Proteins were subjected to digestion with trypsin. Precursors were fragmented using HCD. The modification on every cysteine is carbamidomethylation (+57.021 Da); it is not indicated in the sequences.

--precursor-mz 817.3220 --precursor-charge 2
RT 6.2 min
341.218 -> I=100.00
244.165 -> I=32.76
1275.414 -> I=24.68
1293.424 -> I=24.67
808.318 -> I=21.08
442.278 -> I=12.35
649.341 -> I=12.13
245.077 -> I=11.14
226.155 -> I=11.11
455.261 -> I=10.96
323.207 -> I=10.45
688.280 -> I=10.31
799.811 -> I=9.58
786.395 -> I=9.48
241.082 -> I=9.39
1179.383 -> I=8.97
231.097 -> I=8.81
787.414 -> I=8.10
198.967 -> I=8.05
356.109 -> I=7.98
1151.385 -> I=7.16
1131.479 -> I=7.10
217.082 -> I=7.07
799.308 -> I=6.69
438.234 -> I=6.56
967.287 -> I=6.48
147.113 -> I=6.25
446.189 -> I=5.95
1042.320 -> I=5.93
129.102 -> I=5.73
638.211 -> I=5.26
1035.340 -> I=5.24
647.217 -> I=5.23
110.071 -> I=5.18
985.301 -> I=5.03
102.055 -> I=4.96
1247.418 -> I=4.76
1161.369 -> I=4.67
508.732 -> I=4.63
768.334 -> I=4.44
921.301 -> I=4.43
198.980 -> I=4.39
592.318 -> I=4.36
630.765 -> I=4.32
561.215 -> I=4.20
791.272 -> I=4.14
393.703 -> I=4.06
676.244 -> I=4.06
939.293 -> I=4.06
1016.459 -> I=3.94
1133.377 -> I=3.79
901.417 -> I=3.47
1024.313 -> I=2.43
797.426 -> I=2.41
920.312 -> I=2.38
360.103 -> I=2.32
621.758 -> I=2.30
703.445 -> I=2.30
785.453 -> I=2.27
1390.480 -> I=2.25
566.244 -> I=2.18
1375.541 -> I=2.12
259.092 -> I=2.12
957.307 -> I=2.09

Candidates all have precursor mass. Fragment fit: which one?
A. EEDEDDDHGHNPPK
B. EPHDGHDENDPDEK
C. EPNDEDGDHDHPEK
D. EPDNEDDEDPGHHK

(A)
Per candidate, the matched b and y ions number 23 for A, 1 for B, 1 for C and 1 for D.

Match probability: 99%
Labelled peaks:
y1 +K	147.113
y2 +P	244.165
y3 +P	341.218
y4 +N	455.261
y5 +H	592.318
y6 +G	649.341
y7 +H	786.395
y7²⁺	393.703
y8 +D	901.417
y9 +D	1016.459
y9²⁺	508.732
y10 +D	1131.479
y10²⁺	566.244
y11²⁺ +E	630.765
y12 +D	1375.541
y12²⁺	688.280
b2 +EE	259.092
b8	985.301
b9 +G	1042.320
b10 +H	1179.383
b11 +N	1293.424
b11²⁺	647.217
b12 +P	1390.480
y1-H2O	129.102
y2-H2O	226.155
y3-H2O	323.207
y4-NH3	438.234
y11-H2O²⁺	621.758
b2-H2O	241.082
b3-H2O	356.109
b8-H2O	967.287
b9-H2O	1024.313
b10-H2O	1161.369
b11-H2O	1275.414
b11-H2O²⁺	638.211
a1	102.055
a2	231.097
a8	957.307
a10	1151.385
precursor-H2O²⁺	808.318
ED-CO internal	217.082
ED internal	245.077
DED internal	360.103
HGHN internal	446.189
imm(H)	110.071